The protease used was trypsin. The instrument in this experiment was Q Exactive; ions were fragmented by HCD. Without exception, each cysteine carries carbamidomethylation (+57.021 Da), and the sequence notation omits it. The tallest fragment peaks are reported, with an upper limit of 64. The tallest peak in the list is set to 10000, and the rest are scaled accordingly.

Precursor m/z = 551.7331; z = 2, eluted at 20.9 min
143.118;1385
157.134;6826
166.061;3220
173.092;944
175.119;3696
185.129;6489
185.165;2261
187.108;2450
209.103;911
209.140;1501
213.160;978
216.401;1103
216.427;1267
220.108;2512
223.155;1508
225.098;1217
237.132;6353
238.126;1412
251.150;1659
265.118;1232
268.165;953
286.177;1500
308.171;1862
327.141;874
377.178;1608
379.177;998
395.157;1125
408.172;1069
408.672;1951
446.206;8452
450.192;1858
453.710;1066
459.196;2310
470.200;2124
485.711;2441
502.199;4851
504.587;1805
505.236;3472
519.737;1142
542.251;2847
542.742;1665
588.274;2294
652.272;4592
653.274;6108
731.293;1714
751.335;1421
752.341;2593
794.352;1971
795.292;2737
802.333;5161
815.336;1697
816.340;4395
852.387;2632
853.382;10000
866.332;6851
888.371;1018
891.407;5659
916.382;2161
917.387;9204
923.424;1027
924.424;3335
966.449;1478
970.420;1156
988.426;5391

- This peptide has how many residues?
  10 residues.

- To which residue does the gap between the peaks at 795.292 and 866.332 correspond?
  The peaks are 71.040 apart, matching alanine (A) with residue mass 71.037.

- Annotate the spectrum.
  175.12 y1 +R, 379.18 y3 +M[Oxidation]G, 795.29 y7, 866.33 y8 +A, 502.20 y9^2+ +H, 237.13 b2 +VH, 308.17 b3 +A, 731.29 y7-CH4SO, 802.33 y8-CH4SO, 470.20 y9-CH4SO^2+, 209.14 a2, 519.74 prec-CH4SO^2+

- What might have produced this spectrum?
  {"VHAGEDDM[Oxidation]GR": "confident, 99%"}

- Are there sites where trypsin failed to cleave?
  No.

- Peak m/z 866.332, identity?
  That's y8 at m/z 866.332, in other words the last 8 residues (AGEDDMGR), charge 1+.

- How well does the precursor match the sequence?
  The theoretical value, m/z 551.7327, yields a relative error of +0.7 ppm.